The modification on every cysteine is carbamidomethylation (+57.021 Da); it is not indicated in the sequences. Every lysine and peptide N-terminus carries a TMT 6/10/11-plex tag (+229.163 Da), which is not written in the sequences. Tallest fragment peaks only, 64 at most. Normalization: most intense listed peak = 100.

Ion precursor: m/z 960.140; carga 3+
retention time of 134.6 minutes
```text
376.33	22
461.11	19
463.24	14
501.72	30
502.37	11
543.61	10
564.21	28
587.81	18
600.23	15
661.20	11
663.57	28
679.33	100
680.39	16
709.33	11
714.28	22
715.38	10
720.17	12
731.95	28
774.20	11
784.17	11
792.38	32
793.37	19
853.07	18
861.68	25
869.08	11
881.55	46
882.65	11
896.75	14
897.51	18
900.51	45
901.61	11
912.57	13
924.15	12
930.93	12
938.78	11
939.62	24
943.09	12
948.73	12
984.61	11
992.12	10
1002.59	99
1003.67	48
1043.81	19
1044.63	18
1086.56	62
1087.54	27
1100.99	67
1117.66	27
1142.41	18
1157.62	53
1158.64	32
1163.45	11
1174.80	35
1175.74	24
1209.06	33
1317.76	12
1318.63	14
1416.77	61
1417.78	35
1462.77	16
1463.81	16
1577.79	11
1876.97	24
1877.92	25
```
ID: NQQNWWACVCQGDPLIDTSK
Estimated probability: 99%
Modified residues: only the fixed ones
Molecular formula: C119[13C]8H194N32[15N]2O38S2
Intensity explained: 73%
Cleavages seen: 15 of 19
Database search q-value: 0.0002
Organism: Paratrimastix pyriformis
Neutral mass: 2877.398 Da
Interpreted peaks:
- y1, 376.33
- y2, 463.24
- y3, 564.21
- y9^2+, 587.81
- b3, 600.23
- y4, 679.33
- y4 13C, 680.39
- b4, 714.28
- b4 13C, 715.38
- y11^2+, 731.95
- y5, 792.38
- y5 13C, 793.37
- y13^2+, 861.68
- b12^2+, 881.55
- b5, 900.51
- b5 13C, 901.61
- b13^2+, 938.78
- y7-18, 984.61
- y7, 1002.59
- y7 13C, 1003.67
- b15^2+, 1043.81
- b6, 1086.56
- b6 13C, 1087.54
- b16^2+, 1100.99
- y8, 1117.66
- b7, 1157.62
- b7 13C, 1158.64
- y9, 1174.80
- y9 13C, 1175.74
- b8, 1317.76
- b9, 1416.77
- b9 13C, 1417.78
- y11, 1462.77
- y11 13C, 1463.81
- b13, 1876.97
- b13 13C, 1877.92

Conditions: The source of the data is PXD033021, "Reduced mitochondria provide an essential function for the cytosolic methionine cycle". Biological source: Paratrimastix pyriformis. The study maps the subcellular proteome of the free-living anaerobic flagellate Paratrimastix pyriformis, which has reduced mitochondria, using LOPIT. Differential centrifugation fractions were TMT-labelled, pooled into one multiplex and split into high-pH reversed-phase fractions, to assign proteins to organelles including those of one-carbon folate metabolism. The sample: material: cells; tmt channels: differential centrifugation subcellular fractions (LOPIT). The digesting enzyme was trypsin. Instrument and fragmentation method: Orbitrap Fusion, CID. Low-resolution MS/MS; allow 0.5 m/z on fragment masses.